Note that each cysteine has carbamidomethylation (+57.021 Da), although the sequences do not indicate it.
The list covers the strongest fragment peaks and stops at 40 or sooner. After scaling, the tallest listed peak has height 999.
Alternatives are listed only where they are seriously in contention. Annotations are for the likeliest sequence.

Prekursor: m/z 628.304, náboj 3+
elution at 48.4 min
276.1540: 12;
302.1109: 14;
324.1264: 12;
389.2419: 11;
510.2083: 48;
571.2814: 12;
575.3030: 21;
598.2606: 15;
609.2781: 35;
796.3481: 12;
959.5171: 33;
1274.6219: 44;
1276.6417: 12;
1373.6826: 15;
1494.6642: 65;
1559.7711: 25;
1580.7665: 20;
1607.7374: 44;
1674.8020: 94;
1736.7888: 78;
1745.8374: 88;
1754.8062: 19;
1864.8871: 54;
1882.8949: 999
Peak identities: {"276.15": "y2 +EK", "389.24": "y3 +L", "575.30": "y5 +GE", "959.52": "y8 +DRI", "1274.62": "y11 +GEE", "1373.68": "y12 +V", "1559.77": "y13 +W", "1674.80": "y14 +D", "1745.84": "y15 +A", "324.13": "b3 +HAD", "510.21": "b4 +W", "609.28": "b5 +V", "598.26": "b10++", "1494.66": "b13 +IGE", "1607.74": "b14 +L", "1736.79": "b15 +E", "1882.89": "precursor"}
Leading candidate: HADWVGEEDRIGELEK (confident, 99%)
Modified residues: none
Molecular formula: C81H123N23O29
Monoisotopic mass: 1881.8857 Da
Cleavages seen: 11 of 15
Protein's organism: Flavobacterium johnsoniae
Neutral mass: 1881.890 Da
Order taken from the database: G6-E8, D9-R10, G12-E13

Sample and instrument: The sample was prepared from Flavobacterium johnsoniae. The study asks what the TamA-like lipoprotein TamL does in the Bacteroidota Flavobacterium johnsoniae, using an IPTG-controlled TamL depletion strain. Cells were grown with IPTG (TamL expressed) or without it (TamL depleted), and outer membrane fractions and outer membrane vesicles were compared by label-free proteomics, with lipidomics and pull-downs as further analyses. Sample conditions: medium: CYE medium. Proteolysis: trypsin. The instrument was timsTOF Pro.